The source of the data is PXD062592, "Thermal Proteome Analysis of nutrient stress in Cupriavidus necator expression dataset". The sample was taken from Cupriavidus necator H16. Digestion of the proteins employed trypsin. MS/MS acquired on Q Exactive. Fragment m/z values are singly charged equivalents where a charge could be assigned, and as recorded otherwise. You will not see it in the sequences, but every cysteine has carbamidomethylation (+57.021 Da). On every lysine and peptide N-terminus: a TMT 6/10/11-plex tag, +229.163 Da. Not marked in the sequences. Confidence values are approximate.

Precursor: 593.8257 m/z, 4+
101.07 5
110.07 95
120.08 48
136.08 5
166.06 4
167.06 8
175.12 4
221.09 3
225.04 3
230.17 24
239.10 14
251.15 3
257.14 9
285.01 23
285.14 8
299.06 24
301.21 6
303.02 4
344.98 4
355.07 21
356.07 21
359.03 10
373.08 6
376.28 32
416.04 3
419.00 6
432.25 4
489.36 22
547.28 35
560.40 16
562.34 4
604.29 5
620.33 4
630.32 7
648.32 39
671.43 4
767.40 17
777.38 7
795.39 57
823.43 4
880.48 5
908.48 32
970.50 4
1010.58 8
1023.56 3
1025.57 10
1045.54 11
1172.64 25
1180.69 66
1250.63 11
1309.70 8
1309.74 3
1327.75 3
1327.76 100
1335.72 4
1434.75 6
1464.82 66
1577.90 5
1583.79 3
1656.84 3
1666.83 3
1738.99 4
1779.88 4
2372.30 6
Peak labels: none made
Ranked matches: unknown
Precursor neutral mass: 2371.274 Da